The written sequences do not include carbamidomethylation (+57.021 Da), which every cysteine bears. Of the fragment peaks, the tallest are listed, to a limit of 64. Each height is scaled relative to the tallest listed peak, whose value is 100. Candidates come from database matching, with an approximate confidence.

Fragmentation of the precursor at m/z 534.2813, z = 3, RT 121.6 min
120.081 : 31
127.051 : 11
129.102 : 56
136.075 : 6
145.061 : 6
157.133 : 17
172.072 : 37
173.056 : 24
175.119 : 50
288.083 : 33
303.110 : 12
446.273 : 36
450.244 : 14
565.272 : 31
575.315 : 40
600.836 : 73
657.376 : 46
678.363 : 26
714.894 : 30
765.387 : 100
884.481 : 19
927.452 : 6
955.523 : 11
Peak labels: 145.061 a(2); 173.056 b(2); 175.119 y(1); 288.083 b(3); 446.273 y(4); 575.315 y(5); 600.836 y(11)^2; 657.376 y(12)^2; 714.894 y(13)^2; 927.452 b(9)
Top hit: DGDIVRVDGVEGTLR
Probability: 0.99
Mods: none
Monoisotopic mass: 1599.8216 Da
Bond coverage: 7 of 14
Protein: Phosphogluconate dehydratase (edd, Q88P43)
Location: 540-554
Protein's organism: Pseudomonas putida
Measured neutral mass: 1599.822 Da
Looks chimeric with: NGMSLDQFR (2+), giving 172.072 b(2); 303.110 b(3); 450.244 y(3); 565.272 y(4); 765.387 y(6)

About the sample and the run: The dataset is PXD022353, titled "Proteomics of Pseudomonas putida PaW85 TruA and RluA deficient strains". Sampled organism(s): Pseudomonas putida KT2440. Experimental condition: strain: PaW85 (KT2440 isogenic); material: whole cells; genotype: truA deletion; medium: M9 glucose + casamino acids; time: mid-log phase. Digestion protease: trypsin. Run on LTQ Orbitrap XL.